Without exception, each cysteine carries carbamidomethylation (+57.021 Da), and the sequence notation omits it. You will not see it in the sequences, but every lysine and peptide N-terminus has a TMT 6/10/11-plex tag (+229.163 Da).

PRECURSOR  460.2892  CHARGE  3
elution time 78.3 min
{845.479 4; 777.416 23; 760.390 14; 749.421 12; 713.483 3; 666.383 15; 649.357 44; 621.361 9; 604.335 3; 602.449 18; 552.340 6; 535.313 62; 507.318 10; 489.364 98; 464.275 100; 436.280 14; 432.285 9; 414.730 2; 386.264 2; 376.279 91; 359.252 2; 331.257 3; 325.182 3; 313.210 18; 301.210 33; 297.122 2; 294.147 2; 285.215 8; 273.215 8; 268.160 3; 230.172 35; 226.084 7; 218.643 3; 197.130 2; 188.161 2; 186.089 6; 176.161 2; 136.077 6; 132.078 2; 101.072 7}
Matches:
  AYANQLIK [0.99]
Modifications: only the fixed ones
Theoretical neutral mass: 1377.8386 Da
Share of listed intensity explained: 86%
Bonds covered: 7 of 7
Protein's organism: Desulfitobacterium hafniense
Matched peaks: 101.07 -> imm Q, 136.08 -> imm Y, 186.09 -> int(AN), 230.17 -> tag ion, 273.22 -> a1, 301.21 -> b1, 359.25 -> y1-NH3, 376.28 -> y1, 436.28 -> a2, 464.28 -> b2, 489.36 -> y2, 507.32 -> a3, 535.31 -> b3, 602.45 -> y3, 621.36 -> a4, 649.36 -> b4, 713.48 -> y4-NH3, 749.42 -> a5, 760.39 -> b5-NH3, 777.42 -> b5

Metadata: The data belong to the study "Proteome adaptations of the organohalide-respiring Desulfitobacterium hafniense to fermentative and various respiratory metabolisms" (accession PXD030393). Derived from Desulfitobacterium hafniense DCB-2. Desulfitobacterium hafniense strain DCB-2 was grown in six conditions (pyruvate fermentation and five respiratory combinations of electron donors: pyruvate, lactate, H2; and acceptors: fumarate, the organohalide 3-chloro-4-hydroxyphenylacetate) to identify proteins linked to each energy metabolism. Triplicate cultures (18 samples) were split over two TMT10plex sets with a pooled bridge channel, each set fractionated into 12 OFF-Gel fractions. Recorded for this sample: strain: DCB-2; material: cells; extract: OFF-Gel peptide fraction; fraction: 12. Proteins were subjected to digestion with trypsin. Peptides were fragmented with HCD and the spectra were recorded on Orbitrap Fusion Lumos.